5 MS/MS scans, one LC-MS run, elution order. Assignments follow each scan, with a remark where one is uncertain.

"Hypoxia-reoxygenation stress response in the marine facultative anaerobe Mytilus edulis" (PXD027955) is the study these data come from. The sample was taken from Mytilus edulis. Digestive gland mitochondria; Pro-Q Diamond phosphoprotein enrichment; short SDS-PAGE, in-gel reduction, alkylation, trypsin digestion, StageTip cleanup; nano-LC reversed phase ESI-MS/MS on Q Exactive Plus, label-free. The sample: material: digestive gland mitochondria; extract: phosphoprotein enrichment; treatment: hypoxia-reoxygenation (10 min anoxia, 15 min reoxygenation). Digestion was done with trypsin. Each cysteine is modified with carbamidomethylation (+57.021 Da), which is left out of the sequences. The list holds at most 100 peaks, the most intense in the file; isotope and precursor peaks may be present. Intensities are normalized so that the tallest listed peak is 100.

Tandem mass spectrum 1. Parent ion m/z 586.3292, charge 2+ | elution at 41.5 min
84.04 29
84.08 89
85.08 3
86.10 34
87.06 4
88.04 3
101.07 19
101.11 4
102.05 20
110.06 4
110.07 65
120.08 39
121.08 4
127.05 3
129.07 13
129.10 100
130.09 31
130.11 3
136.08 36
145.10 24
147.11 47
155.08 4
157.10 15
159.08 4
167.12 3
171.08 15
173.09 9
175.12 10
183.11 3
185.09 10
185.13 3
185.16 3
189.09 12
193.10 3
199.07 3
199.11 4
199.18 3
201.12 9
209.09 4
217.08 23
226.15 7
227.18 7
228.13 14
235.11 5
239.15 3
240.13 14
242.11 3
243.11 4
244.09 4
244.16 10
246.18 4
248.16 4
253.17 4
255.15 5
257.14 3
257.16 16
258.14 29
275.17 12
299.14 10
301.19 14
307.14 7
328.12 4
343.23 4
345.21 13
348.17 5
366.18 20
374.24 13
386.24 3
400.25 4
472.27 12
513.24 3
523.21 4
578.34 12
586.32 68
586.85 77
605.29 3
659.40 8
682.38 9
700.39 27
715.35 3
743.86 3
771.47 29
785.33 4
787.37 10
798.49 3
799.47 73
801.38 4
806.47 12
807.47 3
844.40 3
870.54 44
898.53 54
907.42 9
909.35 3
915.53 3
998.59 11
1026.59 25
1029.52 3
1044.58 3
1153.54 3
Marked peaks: 147.11: y1 +K, 248.16: y2 +T, 345.21: y3 +P, 659.40: y6 +SVK, 806.47: y7 +F, 472.27: y8^2 +H, 366.18: b3 +DLH, 513.24: b4 +F, 129.10: y1-H2O, 130.09: y1-NH3, 348.17: b3-H2O, 88.04: a1, 201.12: a2, 84.08: immonium K-NH3, 86.10: immonium L/I, 101.11: immonium K, 110.07: immonium H, 120.08: immonium F, 85.08: immonium K-NH3+i, 121.08: immonium F+i, 130.11: y1-H2O+i, 807.47: y7+i
Potential peptides:
- DLHFSVKPTK (favoured)
Likely also present: TDEPSPDDKEAENKEEEVGPK, 4+, precursor 586.52. Ions: 217.08: b2, 244.16: y2, 301.19: y3, 400.25: y4, 787.37: y7, 1029.52: y9

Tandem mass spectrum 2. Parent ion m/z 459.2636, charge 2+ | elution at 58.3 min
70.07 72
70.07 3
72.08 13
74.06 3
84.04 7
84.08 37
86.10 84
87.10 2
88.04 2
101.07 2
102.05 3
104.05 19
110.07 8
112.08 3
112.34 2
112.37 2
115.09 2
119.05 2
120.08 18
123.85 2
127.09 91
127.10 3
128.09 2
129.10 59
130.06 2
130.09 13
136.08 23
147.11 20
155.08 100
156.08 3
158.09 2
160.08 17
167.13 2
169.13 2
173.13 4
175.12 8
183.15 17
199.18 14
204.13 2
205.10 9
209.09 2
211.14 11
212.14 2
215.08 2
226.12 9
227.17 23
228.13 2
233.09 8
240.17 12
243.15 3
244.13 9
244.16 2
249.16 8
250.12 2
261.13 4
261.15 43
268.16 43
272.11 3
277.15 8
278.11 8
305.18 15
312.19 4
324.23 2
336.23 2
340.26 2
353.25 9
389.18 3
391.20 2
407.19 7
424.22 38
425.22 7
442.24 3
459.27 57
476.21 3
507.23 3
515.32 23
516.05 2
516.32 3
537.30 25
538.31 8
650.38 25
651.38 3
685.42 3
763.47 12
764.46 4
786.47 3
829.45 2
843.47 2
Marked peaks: 147.11: y1 +K, 204.13: y2 +G, 305.18: y3 +T, 515.32: y5 +PI, 685.42: y7 +GL, 786.47: y8 +T, 233.09: b2 +MT, 129.10: y1-H2O, 130.09: y1-NH3, 249.16: y5-H2O^2, 215.08: b2-H2O, 272.11: b3-H2O, 205.10: a2, 312.19: int PIT, 324.23: int LPI, 70.07: immonium P, 74.06: immonium T, 84.08: immonium K-NH3, 86.10: immonium L/I, 104.05: immonium M, 87.10: immonium L/I+i, 516.32: y5+i
Potential peptides:
- MTGLPITGK (favoured)
Likely also present: GPLIIYNK, 2+, precursor 459.28. Ions: 155.08: b2, 261.15: y2, 268.16: b3, 424.22: y3, 537.30: y4, 650.38: y5, 763.47: y6

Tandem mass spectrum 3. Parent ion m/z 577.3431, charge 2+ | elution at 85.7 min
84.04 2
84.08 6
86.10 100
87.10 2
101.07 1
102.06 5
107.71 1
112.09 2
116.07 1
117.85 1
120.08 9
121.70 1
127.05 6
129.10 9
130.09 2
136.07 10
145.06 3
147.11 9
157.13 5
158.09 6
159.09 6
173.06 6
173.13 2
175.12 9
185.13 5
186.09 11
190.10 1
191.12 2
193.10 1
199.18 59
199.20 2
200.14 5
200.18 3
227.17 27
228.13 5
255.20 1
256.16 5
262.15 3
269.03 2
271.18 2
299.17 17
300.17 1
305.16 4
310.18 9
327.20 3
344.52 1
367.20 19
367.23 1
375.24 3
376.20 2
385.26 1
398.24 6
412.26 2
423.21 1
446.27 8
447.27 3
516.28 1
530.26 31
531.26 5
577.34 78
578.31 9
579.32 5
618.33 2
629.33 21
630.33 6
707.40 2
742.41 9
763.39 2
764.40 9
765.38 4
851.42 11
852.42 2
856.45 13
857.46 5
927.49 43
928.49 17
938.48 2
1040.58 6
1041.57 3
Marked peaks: no ion series assigned
Potential peptides: none found

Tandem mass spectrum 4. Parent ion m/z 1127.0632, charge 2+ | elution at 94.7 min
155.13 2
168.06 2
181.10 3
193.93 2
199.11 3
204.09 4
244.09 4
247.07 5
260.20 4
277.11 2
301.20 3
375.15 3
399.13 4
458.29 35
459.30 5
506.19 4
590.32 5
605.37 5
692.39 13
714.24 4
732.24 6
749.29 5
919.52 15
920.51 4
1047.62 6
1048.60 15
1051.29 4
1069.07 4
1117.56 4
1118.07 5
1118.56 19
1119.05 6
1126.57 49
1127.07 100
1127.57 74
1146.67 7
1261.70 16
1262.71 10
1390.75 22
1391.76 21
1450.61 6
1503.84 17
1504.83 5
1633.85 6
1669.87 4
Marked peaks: no ion series assigned
Potential peptides: no peptide assigned

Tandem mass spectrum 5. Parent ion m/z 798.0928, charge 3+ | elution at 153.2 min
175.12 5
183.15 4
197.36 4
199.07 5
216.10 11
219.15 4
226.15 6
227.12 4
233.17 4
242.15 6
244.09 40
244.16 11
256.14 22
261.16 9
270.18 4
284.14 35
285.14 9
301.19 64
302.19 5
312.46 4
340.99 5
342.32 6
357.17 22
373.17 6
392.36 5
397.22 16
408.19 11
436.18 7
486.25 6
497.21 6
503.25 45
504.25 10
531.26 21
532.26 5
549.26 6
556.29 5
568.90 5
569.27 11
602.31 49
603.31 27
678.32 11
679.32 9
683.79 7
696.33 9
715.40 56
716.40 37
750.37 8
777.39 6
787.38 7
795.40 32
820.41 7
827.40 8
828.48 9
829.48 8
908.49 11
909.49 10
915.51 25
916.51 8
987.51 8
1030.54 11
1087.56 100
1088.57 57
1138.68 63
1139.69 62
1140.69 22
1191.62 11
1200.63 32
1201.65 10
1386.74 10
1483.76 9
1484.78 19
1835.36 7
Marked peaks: no ion series assigned
Potential peptides: unidentified